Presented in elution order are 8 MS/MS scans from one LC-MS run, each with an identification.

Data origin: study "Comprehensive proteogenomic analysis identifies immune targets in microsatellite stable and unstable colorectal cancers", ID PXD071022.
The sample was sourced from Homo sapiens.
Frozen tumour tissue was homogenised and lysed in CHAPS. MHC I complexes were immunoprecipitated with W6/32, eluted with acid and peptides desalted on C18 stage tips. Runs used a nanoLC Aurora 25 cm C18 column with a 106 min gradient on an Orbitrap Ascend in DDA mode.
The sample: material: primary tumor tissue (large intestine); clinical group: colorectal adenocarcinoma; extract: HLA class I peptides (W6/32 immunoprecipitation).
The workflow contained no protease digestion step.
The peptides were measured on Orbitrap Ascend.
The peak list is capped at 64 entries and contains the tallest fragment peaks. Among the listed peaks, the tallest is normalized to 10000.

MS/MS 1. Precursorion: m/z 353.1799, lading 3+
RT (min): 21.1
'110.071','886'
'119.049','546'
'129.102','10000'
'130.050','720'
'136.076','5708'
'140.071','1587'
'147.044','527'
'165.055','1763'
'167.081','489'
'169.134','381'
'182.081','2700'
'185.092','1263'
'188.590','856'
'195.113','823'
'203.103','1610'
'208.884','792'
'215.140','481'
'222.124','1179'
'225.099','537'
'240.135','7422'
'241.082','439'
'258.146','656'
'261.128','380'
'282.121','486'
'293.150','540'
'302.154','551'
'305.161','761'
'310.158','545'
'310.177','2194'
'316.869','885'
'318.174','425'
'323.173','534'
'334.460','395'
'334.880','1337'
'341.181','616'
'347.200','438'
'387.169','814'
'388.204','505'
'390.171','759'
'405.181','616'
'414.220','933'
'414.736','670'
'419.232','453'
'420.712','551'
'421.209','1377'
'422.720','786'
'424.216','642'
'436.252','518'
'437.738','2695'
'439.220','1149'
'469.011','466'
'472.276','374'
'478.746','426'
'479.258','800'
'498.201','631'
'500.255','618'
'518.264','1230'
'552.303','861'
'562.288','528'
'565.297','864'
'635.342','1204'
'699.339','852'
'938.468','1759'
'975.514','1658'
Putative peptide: TEKM(+15.99)IEKY
Estimated confidence: firm
Calculated monoisotopic mass: 1056.5161 Da
Assigned peaks:
'110.071','886' [?]
'119.049','546' [?]
'129.102','10000' [?]
'130.050','720' [?]
'136.076','5708' [Imm-Y]
'140.071','1587' [?]
'147.044','527' [?]
'165.055','1763' [?]
'167.081','489' [?]
'169.134','381' [?]
'182.081','2700' [y1]
'185.092','1263' [?]
'188.590','856' [?]
'195.113','823' [?]
'203.103','1610' [a2]
'208.884','792' [?]
'215.140','481' [?]
'222.124','1179' [?]
'225.099','537' [?]
'240.135','7422' [?]
'241.082','439' [?]
'258.146','656' [?]
'261.128','380' [?]
'282.121','486' [?]
'293.150','540' [y2-NH3]
'302.154','551' [?]
'305.161','761' [?]
'310.158','545' [b5 2+]
'310.177','2194' [y2]
'316.869','885' [?]
'318.174','425' [?]
'323.173','534' [?]
'334.460','395' [?]
'334.880','1337' [?]
'341.181','616' [b3-H2O]
'347.200','438' [?]
'387.169','814' [int. EKM(+15.99)-H2O]
'388.204','505' [?]
'390.171','759' [int. M(+15.99)IE]
'405.181','616' [int. EKM(+15.99)]
'414.220','933' [y6 2+]
'414.736','670' [?]
'419.232','453' [?]
'420.712','551' [?]
'421.209','1377' [y3-H2O]
'422.720','786' [?]
'424.216','642' [?]
'436.252','518' [?]
'437.738','2695' [?]
'439.220','1149' [y3]
'469.011','466' [?]
'472.276','374' [?]
'478.746','426' [y7 2+]
'479.258','800' [?]
'498.201','631' [?]
'500.255','618' [?]
'518.264','1230' [int. EKM(+15.99)I]
'552.303','861' [y4]
'562.288','528' [?]
'565.297','864' [?]
'635.342','1204' [y5-CH4SO]
'699.339','852' [y5]
'938.468','1759' [y7-H2O]
'975.514','1658' [?]

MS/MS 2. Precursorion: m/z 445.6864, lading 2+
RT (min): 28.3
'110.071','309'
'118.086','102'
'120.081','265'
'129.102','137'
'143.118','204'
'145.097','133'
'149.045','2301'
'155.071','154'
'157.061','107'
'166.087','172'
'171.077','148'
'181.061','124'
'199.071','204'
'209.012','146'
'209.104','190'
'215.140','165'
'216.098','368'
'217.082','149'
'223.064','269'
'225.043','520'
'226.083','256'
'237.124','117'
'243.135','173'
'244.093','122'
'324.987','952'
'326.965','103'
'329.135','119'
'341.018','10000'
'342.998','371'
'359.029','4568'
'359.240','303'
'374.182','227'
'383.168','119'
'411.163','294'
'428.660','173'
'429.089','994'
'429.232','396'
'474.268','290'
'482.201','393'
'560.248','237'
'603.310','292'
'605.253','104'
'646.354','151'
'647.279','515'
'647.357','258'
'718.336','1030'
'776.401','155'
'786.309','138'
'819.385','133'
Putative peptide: NESDAHAF
Estimated confidence: good
Calculated monoisotopic mass: 889.3566 Da; Protein: Myeloid leukemia factor 1 (MLF1, P58340); Location: 188-195
Assigned peaks:
'110.071','309' [Imm-H]
'118.086','102' [?]
'120.081','265' [Imm-F]
'129.102','137' [?]
'143.118','204' [?]
'145.097','133' [?]
'149.045','2301' [?]
'155.071','154' [?]
'157.061','107' [?]
'166.087','172' [y1]
'171.077','148' [?]
'181.061','124' [?]
'199.071','204' [?]
'209.012','146' [?]
'209.104','190' [?]
'215.140','165' [?]
'216.098','368' [a2]
'217.082','149' [?]
'223.064','269' [?]
'225.043','520' [?]
'226.083','256' [b2-H2O]
'237.124','117' [y2]
'243.135','173' [?]
'244.093','122' [b2]
'324.987','952' [?]
'326.965','103' [?]
'329.135','119' [?]
'341.018','10000' [?]
'342.998','371' [?]
'359.029','4568' [?]
'359.240','303' [?]
'374.182','227' [y3]
'383.168','119' [?]
'411.163','294' [?]
'428.660','173' [?]
'429.089','994' [?]
'429.232','396' [?]
'474.268','290' [?]
'482.201','393' [?]
'560.248','237' [y5]
'603.310','292' [?]
'605.253','104' [?]
'646.354','151' [?]
'647.279','515' [y6]
'647.357','258' [?]
'718.336','1030' [?]
'776.401','155' [?]
'786.309','138' [?]
'819.385','133' [?]

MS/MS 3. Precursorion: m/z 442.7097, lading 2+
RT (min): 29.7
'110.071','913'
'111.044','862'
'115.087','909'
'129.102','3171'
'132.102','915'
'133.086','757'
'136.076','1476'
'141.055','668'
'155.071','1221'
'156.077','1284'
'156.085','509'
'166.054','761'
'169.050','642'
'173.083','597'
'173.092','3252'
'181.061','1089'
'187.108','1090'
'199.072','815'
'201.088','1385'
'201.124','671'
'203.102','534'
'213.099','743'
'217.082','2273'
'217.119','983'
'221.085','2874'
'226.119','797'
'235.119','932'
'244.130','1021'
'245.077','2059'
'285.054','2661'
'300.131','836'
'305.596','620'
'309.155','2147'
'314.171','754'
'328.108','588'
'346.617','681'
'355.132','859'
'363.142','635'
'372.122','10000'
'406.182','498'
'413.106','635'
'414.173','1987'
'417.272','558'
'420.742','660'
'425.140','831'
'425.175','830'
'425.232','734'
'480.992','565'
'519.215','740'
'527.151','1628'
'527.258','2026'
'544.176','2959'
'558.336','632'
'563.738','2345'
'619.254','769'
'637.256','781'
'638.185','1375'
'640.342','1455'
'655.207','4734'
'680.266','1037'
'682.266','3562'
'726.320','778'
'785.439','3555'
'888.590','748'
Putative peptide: DELINSGH
Estimated confidence: good
Calculated monoisotopic mass: 883.4036 Da; Protein: Spectrin beta chain, non-erythrocytic 1 (SPTBN1, Q01082); Location: 1763-1770
Assigned peaks:
'110.071','913' [Imm-H]
'111.044','862' [?]
'115.087','909' [?]
'129.102','3171' [?]
'132.102','915' [?]
'133.086','757' [?]
'136.076','1476' [?]
'141.055','668' [?]
'155.071','1221' [?]
'156.077','1284' [y1]
'156.085','509' [?]
'166.054','761' [?]
'169.050','642' [?]
'173.083','597' [?]
'173.092','3252' [?]
'181.061','1089' [?]
'187.108','1090' [?]
'199.072','815' [?]
'201.088','1385' [?]
'201.124','671' [?]
'203.102','534' [?]
'213.099','743' [y2]
'217.082','2273' [a2]
'217.119','983' [?]
'221.085','2874' [?]
'226.119','797' [?]
'235.119','932' [?]
'244.130','1021' [?]
'245.077','2059' [b2]
'285.054','2661' [?]
'300.131','836' [y3]
'305.596','620' [?]
'309.155','2147' [?]
'314.171','754' [?]
'328.108','588' [?]
'346.617','681' [?]
'355.132','859' [?]
'363.142','635' [?]
'372.122','10000' [?]
'406.182','498' [?]
'413.106','635' [?]
'414.173','1987' [y4]
'417.272','558' [?]
'420.742','660' [?]
'425.140','831' [?]
'425.175','830' [?]
'425.232','734' [?]
'480.992','565' [?]
'519.215','740' [?]
'527.151','1628' [?]
'527.258','2026' [y5]
'544.176','2959' [?]
'558.336','632' [?]
'563.738','2345' [?]
'619.254','769' [?]
'637.256','781' [?]
'638.185','1375' [?]
'640.342','1455' [y6]
'655.207','4734' [?]
'680.266','1037' [?]
'682.266','3562' [?]
'726.320','778' [?]
'785.439','3555' [?]
'888.590','748' [?]

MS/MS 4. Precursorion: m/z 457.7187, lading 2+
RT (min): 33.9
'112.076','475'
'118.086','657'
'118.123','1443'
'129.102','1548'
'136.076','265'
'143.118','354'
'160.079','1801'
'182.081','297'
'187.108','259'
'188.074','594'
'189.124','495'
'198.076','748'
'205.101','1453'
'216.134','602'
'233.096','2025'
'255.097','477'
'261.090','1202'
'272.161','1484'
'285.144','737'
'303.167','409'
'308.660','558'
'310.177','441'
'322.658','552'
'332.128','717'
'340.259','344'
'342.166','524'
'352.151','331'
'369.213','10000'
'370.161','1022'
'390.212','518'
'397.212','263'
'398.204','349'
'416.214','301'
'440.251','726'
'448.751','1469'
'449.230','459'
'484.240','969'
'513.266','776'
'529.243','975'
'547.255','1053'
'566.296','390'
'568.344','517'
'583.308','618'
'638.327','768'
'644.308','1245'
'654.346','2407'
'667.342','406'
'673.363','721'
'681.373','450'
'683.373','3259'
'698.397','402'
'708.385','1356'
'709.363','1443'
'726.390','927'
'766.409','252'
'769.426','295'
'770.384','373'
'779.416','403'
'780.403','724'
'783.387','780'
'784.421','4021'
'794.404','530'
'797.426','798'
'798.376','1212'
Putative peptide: MEAVSSKY
Estimated confidence: firm
Calculated monoisotopic mass: 913.4215 Da; Protein: NADP-dependent malic enzyme (ME1, P48163); Location: 229-236
Assigned peaks:
'112.076','475' [?]
'118.086','657' [?]
'118.123','1443' [?]
'129.102','1548' [?]
'136.076','265' [Imm-Y]
'143.118','354' [?]
'160.079','1801' [?]
'182.081','297' [y1]
'187.108','259' [?]
'188.074','594' [?]
'189.124','495' [?]
'198.076','748' [?]
'205.101','1453' [?]
'216.134','602' [?]
'233.096','2025' [a2]
'255.097','477' [?]
'261.090','1202' [b2]
'272.161','1484' [?]
'285.144','737' [?]
'303.167','409' [?]
'308.660','558' [?]
'310.177','441' [y2]
'322.658','552' [?]
'332.128','717' [b3]
'340.259','344' [?]
'342.166','524' [?]
'352.151','331' [?]
'369.213','10000' [?]
'370.161','1022' [?]
'390.212','518' [?]
'397.212','263' [y3]
'398.204','349' [?]
'416.214','301' [?]
'440.251','726' [?]
'448.751','1469' [?]
'449.230','459' [?]
'484.240','969' [y4]
'513.266','776' [?]
'529.243','975' [?]
'547.255','1053' [?]
'566.296','390' [?]
'568.344','517' [?]
'583.308','618' [y5]
'638.327','768' [?]
'644.308','1245' [?]
'654.346','2407' [y6]
'667.342','406' [?]
'673.363','721' [?]
'681.373','450' [?]
'683.373','3259' [?]
'698.397','402' [?]
'708.385','1356' [?]
'709.363','1443' [?]
'726.390','927' [?]
'766.409','252' [?]
'769.426','295' [?]
'770.384','373' [?]
'779.416','403' [?]
'780.403','724' [?]
'783.387','780' [y7]
'784.421','4021' [?]
'794.404','530' [?]
'797.426','798' [?]
'798.376','1212' [?]
Likely also present: MTDKAPPGV [z=2] - 118.086 y1 | 272.161 y3 | 369.213 y4 | 440.251 y5 | 547.255 b5 | 568.344 y6 | 644.308 b6 | 683.373 y7 | 784.421 y8

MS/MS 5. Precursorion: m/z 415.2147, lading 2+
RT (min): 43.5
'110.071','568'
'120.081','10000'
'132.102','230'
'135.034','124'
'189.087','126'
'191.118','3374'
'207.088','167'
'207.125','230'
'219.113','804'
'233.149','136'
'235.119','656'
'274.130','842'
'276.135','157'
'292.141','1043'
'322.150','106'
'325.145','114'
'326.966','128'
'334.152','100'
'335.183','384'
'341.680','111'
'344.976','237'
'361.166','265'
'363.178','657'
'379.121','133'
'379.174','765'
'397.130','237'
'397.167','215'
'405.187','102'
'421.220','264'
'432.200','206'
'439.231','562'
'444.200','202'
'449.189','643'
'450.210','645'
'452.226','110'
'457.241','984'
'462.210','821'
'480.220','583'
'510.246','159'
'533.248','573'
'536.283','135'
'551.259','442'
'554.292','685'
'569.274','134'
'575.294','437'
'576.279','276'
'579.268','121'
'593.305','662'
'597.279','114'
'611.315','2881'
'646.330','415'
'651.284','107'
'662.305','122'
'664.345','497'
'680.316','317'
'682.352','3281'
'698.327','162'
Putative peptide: FAGPHSTL
Estimated confidence: firm
Calculated monoisotopic mass: 828.4130 Da; Protein: Sorting nexin-8 (SNX8, Q9Y5X2); Location: 444-451
Assigned peaks:
'110.071','568' [Imm-H]
'120.081','10000' [Imm-F]
'132.102','230' [y1]
'135.034','124' [?]
'189.087','126' [int. ST]
'191.118','3374' [a2]
'207.088','167' [?]
'207.125','230' [int. PH-CO]
'219.113','804' [b2]
'233.149','136' [y2]
'235.119','656' [int. PH]
'274.130','842' [?]
'276.135','157' [b3]
'292.141','1043' [int. GPH]
'322.150','106' [int. PHS]
'325.145','114' [?]
'326.966','128' [?]
'334.152','100' [?]
'335.183','384' [?]
'341.680','111' [y7 2+]
'344.976','237' [?]
'361.166','265' [?]
'363.178','657' [int. AGPH]
'379.121','133' [?]
'379.174','765' [int. GPHS]
'397.130','237' [?]
'397.167','215' [?]
'405.187','102' [?]
'421.220','264' [?]
'432.200','206' [?]
'439.231','562' [y4-H2O]
'444.200','202' [?]
'449.189','643' [?]
'450.210','645' [?]
'452.226','110' [?]
'457.241','984' [y4]
'462.210','821' [?]
'480.220','583' [?]
'510.246','159' [b5]
'533.248','573' [?]
'536.283','135' [y5-H2O]
'551.259','442' [?]
'554.292','685' [y5]
'569.274','134' [?]
'575.294','437' [?]
'576.279','276' [?]
'579.268','121' [b6-H2O]
'593.305','662' [y6-H2O]
'597.279','114' [b6]
'611.315','2881' [y6]
'646.330','415' [?]
'651.284','107' [?]
'662.305','122' [?]
'664.345','497' [y7-H2O]
'680.316','317' [b7-H2O]
'682.352','3281' [y7]
'698.327','162' [b7]

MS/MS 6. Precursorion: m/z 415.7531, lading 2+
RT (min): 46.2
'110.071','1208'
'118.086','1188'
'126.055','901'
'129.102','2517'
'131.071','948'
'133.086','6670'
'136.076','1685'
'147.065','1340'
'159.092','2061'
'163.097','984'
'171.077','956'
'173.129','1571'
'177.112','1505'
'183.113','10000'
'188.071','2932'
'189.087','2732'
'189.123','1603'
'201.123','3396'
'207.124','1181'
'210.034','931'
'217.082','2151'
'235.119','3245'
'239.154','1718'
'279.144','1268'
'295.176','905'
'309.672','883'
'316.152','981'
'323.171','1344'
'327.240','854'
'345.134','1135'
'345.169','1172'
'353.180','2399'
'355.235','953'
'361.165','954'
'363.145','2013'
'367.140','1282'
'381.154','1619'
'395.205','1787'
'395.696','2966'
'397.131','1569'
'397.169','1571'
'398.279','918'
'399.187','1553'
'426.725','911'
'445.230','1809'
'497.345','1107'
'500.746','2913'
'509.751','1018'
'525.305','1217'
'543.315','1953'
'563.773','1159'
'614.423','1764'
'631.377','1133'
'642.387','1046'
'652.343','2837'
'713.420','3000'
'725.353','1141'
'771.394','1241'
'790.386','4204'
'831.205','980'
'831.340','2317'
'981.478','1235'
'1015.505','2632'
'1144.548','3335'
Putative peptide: SEVKVVAV
Estimated confidence: good
Calculated monoisotopic mass: 829.4909 Da; Protein: Armadillo repeat-containing X-linked protein 5 (ARMCX5, Q6P1M9); Location: 122-129
Assigned peaks:
'110.071','1208' [?]
'118.086','1188' [y1]
'126.055','901' [?]
'129.102','2517' [?]
'131.071','948' [?]
'133.086','6670' [?]
'136.076','1685' [?]
'147.065','1340' [?]
'159.092','2061' [?]
'163.097','984' [?]
'171.077','956' [?]
'173.129','1571' [?]
'177.112','1505' [?]
'183.113','10000' [?]
'188.071','2932' [?]
'189.087','2732' [a2]
'189.123','1603' [y2]
'201.123','3396' [?]
'207.124','1181' [?]
'210.034','931' [?]
'217.082','2151' [b2]
'235.119','3245' [?]
'239.154','1718' [?]
'279.144','1268' [?]
'295.176','905' [?]
'309.672','883' [?]
'316.152','981' [b3]
'323.171','1344' [?]
'327.240','854' [?]
'345.134','1135' [?]
'345.169','1172' [?]
'353.180','2399' [?]
'355.235','953' [?]
'361.165','954' [?]
'363.145','2013' [?]
'367.140','1282' [?]
'381.154','1619' [?]
'395.205','1787' [?]
'395.696','2966' [?]
'397.131','1569' [?]
'397.169','1571' [?]
'398.279','918' [?]
'399.187','1553' [?]
'426.725','911' [?]
'445.230','1809' [?]
'497.345','1107' [?]
'500.746','2913' [?]
'509.751','1018' [?]
'525.305','1217' [b5-H2O]
'543.315','1953' [b5]
'563.773','1159' [?]
'614.423','1764' [y6]
'631.377','1133' [?]
'642.387','1046' [b6]
'652.343','2837' [?]
'713.420','3000' [b7]
'725.353','1141' [?]
'771.394','1241' [?]
'790.386','4204' [?]
'831.205','980' [?]
'831.340','2317' [?]
'981.478','1235' [?]
'1015.505','2632' [?]
'1144.548','3335' [?]

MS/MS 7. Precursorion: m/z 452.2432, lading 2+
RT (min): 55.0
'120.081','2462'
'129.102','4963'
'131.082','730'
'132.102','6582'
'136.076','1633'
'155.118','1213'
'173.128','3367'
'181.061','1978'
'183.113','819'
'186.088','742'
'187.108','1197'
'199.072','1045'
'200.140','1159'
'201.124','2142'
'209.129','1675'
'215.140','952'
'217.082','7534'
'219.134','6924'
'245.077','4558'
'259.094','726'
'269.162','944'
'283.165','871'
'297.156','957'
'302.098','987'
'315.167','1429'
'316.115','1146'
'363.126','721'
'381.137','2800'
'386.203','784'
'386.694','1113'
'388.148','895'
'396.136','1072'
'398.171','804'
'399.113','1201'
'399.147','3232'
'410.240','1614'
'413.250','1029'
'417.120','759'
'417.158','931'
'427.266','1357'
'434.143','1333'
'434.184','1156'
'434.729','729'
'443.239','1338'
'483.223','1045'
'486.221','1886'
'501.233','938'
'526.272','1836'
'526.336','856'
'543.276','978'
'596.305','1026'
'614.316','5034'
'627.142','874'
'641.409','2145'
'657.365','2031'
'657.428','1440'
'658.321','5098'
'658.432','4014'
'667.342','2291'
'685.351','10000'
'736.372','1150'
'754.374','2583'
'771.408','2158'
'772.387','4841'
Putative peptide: KADEGLASL
Estimated confidence: firm
Calculated monoisotopic mass: 902.4709 Da; Protein: Gamma-secretase subunit APH-1A (APH1A, Q96BI3); Location: 96-104
Assigned peaks:
'120.081','2462' [?]
'129.102','4963' [?]
'131.082','730' [?]
'132.102','6582' [y1]
'136.076','1633' [?]
'155.118','1213' [?]
'173.128','3367' [?]
'181.061','1978' [?]
'183.113','819' [b2-NH3]
'186.088','742' [?]
'187.108','1197' [?]
'199.072','1045' [?]
'200.140','1159' [b2]
'201.124','2142' [y2-H2O]
'209.129','1675' [?]
'215.140','952' [?]
'217.082','7534' [?]
'219.134','6924' [y2]
'245.077','4558' [?]
'259.094','726' [?]
'269.162','944' [?]
'283.165','871' [?]
'297.156','957' [b3-H2O]
'302.098','987' [int. DEG]
'315.167','1429' [b3]
'316.115','1146' [int. ADE]
'363.126','721' [?]
'381.137','2800' [?]
'386.203','784' [?]
'386.694','1113' [b8 2+]
'388.148','895' [?]
'396.136','1072' [?]
'398.171','804' [?]
'399.113','1201' [?]
'399.147','3232' [?]
'410.240','1614' [?]
'413.250','1029' [?]
'417.120','759' [?]
'417.158','931' [?]
'427.266','1357' [?]
'434.143','1333' [?]
'434.184','1156' [?]
'434.729','729' [?]
'443.239','1338' [precursor-H2O 2+]
'483.223','1045' [b5-H2O]
'486.221','1886' [?]
'501.233','938' [b5]
'526.272','1836' [?]
'526.336','856' [?]
'543.276','978' [?]
'596.305','1026' [b6-H2O]
'614.316','5034' [b6]
'627.142','874' [?]
'641.409','2145' [?]
'657.365','2031' [?]
'657.428','1440' [?]
'658.321','5098' [?]
'658.432','4014' [?]
'667.342','2291' [b7-H2O]
'685.351','10000' [b7]
'736.372','1150' [?]
'754.374','2583' [b8-H2O]
'771.408','2158' [?]
'772.387','4841' [b8]

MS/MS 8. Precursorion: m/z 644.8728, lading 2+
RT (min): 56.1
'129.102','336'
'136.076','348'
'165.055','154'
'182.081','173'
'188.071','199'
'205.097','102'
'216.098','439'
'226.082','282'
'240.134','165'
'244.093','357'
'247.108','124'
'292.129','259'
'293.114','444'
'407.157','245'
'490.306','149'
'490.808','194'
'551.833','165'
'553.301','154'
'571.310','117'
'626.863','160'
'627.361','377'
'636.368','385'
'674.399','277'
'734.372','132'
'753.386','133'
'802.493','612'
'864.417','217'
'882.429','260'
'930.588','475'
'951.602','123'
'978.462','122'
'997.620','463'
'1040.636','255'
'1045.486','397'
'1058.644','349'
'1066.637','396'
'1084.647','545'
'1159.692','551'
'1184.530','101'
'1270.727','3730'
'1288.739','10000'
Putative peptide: ETQKKRLLSW
Estimated confidence: firm
Calculated monoisotopic mass: 1287.7299 Da
Assigned peaks:
'129.102','336' [?]
'136.076','348' [?]
'165.055','154' [?]
'182.081','173' [?]
'188.071','199' [?]
'205.097','102' [y1]
'216.098','439' [?]
'226.082','282' [?]
'240.134','165' [?]
'244.093','357' [?]
'247.108','124' [?]
'292.129','259' [y2]
'293.114','444' [?]
'407.157','245' [?]
'490.306','149' [b8-H2O 2+]
'490.808','194' [?]
'551.833','165' [?]
'553.301','154' [?]
'571.310','117' [?]
'626.863','160' [?]
'627.361','377' [?]
'636.368','385' [?]
'674.399','277' [y5]
'734.372','132' [?]
'753.386','133' [?]
'802.493','612' [y6]
'864.417','217' [?]
'882.429','260' [?]
'930.588','475' [y7]
'951.602','123' [?]
'978.462','122' [?]
'997.620','463' [b8]
'1040.636','255' [y8-H2O]
'1045.486','397' [?]
'1058.644','349' [y8]
'1066.637','396' [b9-H2O]
'1084.647','545' [b9]
'1159.692','551' [y9]
'1184.530','101' [?]
'1270.727','3730' [?]
'1288.739','10000' [precursor]